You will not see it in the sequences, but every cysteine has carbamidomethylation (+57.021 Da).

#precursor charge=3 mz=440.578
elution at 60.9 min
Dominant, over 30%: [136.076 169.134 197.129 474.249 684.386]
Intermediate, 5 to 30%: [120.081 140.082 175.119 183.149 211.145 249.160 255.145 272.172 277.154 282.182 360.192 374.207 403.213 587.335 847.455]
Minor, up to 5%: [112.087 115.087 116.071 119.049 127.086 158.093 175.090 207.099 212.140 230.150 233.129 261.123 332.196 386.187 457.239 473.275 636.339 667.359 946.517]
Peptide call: LYPVYPLAMPR
Match probability: 99%
Modifications: none; Theoretical neutral mass: 1318.7108 Da; Intensity explained: 92%; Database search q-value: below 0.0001; Protein match: Flagellar filament outer layer protein (flaA, A0A0B7GZY3); Location: 243-253; Residues whose order the peaks leave open: L1-Y2
Fragment assignments: imm Y 136.076, int PV-CO 169.134, y4 474.249, int PV 197.129, y6 684.386, y2-NH3 255.145, a2 249.160, y5 587.335, y2 272.172, int YPV 360.192, int PLA 282.182, y7 847.455, y1 175.119, int PL-CO 183.149, int PL 211.145, b2 277.154, y3 403.213, b3 374.207, b4 473.275, y1-NH3 158.093, int YP 261.123, y3-NH3 386.187, int YP-CO 233.129, y8 946.517, imm R-NH3 112.087, b5 636.339, y6-NH3 667.359

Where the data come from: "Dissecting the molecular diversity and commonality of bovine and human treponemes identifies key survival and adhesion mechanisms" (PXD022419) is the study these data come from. Sample details: material: cell pellet. Proteins were digested with trypsin. Spectrometer: Q Exactive.